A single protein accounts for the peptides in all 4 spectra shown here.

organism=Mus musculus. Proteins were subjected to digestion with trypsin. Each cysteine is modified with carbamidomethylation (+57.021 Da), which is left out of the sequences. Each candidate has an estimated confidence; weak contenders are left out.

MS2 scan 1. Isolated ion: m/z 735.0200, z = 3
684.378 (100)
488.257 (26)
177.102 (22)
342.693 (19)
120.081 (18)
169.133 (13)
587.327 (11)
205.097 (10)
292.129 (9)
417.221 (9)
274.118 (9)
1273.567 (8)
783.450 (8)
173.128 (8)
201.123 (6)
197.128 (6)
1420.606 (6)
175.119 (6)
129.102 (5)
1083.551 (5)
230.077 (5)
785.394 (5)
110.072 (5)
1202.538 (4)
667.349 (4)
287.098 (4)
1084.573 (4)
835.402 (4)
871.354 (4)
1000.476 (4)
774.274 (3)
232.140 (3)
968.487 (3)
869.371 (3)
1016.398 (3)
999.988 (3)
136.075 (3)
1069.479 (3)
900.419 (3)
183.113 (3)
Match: GFSLELSDHSEAM(ox)VPVAGQGR
Certainty: 99%
Other contenders: none
Annotation: 110.072 (imm. H) | 120.081 (imm. F) | 169.133 (internal VP-CO) | 173.128 (internal SL-CO) | 175.119 (y1+) | 177.102 (a2+) | 183.113 (internal SL-H2O) | 197.128 (internal VP) | 201.123 (internal SL) | 205.097 (b2+) | 232.140 (y2+) | 274.118 (b3-H2O+) | 292.129 (b3+) | 342.693 (y7++) | 417.221 (y4+) | 488.257 (y5+) | 587.327 (y6+) | 667.349 (y7-NH3+) | 684.378 (y7+) | 783.450 (y8+) | 835.402 (y16++) | 999.988 (y19++) | 1202.538 (b11+) | 1273.567 (b12+) | 1420.606 (b13+)

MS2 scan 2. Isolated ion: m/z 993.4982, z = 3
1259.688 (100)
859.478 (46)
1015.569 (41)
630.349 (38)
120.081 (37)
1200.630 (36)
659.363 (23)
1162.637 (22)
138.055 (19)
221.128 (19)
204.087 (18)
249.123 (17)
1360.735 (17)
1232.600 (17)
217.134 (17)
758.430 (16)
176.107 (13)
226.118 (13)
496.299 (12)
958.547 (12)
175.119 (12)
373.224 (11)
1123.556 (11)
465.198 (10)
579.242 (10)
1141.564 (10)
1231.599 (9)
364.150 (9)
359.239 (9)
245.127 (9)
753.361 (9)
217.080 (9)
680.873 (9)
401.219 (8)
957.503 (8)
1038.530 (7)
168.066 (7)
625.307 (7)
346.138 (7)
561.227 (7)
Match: FTDTNPQVYHQSSLTPFGVTVYHALR
Certainty: 99%
Other contenders: none
Annotation: 120.081 (imm. F) | 175.119 (y1+) | 217.080 (internal TD) | 217.134 (internal PF-CO) | 221.128 (a2+) | 226.118 (internal PQ) | 245.127 (internal PF) | 249.123 (b2+) | 346.138 (b3-H2O+) | 359.239 (y3+) | 364.150 (b3+) | 401.219 (internal PFGV) | 465.198 (b4+) | 496.299 (y4+) | 561.227 (b5-H2O+) | 579.242 (b5+) | 625.307 (internal PQVYH) | 630.349 (y11++) | 659.363 (y5+) | 680.873 (y12++) | 758.430 (y6+) | 859.478 (y7+) | 958.547 (y8+) | 1015.569 (y9+) | 1038.530 (y18++) | 1162.637 (y10+) | 1200.630 (y21++) | 1259.688 (y11+) | 1360.735 (y12+)

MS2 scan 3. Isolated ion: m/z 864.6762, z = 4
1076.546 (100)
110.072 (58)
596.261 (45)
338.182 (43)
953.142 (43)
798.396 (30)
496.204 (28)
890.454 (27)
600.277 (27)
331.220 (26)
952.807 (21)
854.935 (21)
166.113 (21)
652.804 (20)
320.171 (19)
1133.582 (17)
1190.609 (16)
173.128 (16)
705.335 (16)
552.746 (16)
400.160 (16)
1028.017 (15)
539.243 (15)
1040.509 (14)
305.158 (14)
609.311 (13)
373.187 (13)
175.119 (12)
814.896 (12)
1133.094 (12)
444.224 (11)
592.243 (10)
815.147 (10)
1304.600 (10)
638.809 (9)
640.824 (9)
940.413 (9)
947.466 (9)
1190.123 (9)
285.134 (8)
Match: SLHFDPQDHNLPFQAISVEGMAIALDYDRR
Certainty: 99%
Other contenders: none
Annotation: 110.072 (imm. H) | 166.113 (y2++) | 173.128 (a2+) | 175.119 (y1+) | 285.134 (internal HF) | 305.158 (y4++) | 320.171 (b3-H2O+) | 331.220 (y2+) | 338.182 (b3+) | 373.187 (internal PFQ) | 400.160 (internal HFD) | 444.224 (internal PFQA) | 539.243 (b9++) | 592.243 (internal PQDHN) | 596.261 (b10++) | 600.277 (b5+) | 609.311 (y4+) | 640.824 (y11++) | 652.804 (b11++) | 705.335 (internal PQDHNL) | 798.396 (y14++) | 854.935 (y15++) | 890.454 (y16++) | 940.413 (b8+) | 952.807 (y25+++) | 953.142 (y25+++ isotope) | 1028.017 (y18++) | 1076.546 (y19++) | 1133.094 (y20++) | 1304.600 (b11+)

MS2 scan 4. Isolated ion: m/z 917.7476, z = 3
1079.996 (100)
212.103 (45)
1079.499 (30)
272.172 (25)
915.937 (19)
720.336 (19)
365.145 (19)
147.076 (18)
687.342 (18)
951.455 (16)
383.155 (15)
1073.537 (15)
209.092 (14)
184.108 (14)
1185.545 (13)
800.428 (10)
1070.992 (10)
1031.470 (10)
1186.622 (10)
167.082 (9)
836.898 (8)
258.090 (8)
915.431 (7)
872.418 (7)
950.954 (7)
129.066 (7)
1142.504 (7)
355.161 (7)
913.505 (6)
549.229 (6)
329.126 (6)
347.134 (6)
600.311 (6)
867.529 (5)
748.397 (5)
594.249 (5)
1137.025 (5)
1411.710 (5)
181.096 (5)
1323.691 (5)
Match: (pyro)-QPSSPNPCASATCSHLCLLSAQEPR
Certainty: 99%
Other contenders: none
Annotation: 181.096 (a2+) | 209.092 (b2+) | 272.172 (y2+) | 329.126 (internal PCA) | 355.161 (a4+) | 365.145 (b4-H2O+) | 383.155 (b4+) | 594.249 (b6+) | 600.311 (y5+) | 687.342 (y6+) | 800.428 (y7+) | 913.505 (y8+) | 915.431 (y16++) | 950.954 (y17++) | 951.455 (y17++ isotope) | 1070.992 (y19-NH3++) | 1073.537 (y9+) | 1079.499 (y19++) | 1186.622 (y10+) | 1323.691 (y11+)

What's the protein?
Low-density lipoprotein receptor-related protein 2 (Lrp2, A2ARV4).